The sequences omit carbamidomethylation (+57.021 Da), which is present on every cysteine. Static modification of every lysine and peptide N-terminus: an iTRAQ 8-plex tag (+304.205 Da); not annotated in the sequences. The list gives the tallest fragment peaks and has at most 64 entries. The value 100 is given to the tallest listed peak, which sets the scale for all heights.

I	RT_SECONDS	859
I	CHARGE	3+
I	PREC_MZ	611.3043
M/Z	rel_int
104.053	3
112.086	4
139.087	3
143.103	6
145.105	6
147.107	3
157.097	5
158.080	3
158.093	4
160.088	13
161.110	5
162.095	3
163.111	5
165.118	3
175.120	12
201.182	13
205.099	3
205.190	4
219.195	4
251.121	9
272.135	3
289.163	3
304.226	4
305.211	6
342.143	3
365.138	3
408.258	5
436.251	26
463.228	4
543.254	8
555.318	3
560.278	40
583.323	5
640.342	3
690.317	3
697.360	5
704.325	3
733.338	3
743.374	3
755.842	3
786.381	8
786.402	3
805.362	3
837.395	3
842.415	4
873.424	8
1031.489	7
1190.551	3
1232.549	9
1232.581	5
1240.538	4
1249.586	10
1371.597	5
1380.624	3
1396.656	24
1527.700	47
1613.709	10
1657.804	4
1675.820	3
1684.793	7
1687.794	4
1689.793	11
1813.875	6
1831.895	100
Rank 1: MFGGSGTSSRPSSNR
Confidence: 99%
Other candidates: none in contention
Modifications: only the fixed ones
Molecular formula: C67[13C]7H122N25[15N]O26S
Monoisotopic mass: 1830.8949 Da
Error: -2.1 ppm
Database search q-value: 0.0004
From protein: Vimentin (Vim, P20152)
Organism: Mus musculus
Order not fixed by the main ion series: S5-R10
Peaks accounted for:
y_1 +R	175.12
y_2 +N	289.16
y_4 +SS	463.23
y_5 +P	560.28
y_13	1249.59
y_14 +F	1396.66
b_1 +M	436.25
b_2 +F	583.32
b_3 +G	640.34
b_4 +G	697.36
b_14	1657.80
y_1-NH3	158.09
y_2-NH3	272.14
y_5-NH3	543.25
y_7-NH3	786.38
y_8-NH3	873.42
y_10-NH3	1031.49
y_13-NH3	1232.55
y_14-NH3++	690.32
a_1	408.26
a_2	555.32
parent	1831.90
imm(M)	104.05
imm(R-NH3)	112.09
tag ion	305.21

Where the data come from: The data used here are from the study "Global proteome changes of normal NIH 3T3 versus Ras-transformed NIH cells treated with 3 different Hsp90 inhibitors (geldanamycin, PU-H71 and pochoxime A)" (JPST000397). Sample: Mus musculus. For digestion, trypsin was used. Instrument = TripleTOF 5600.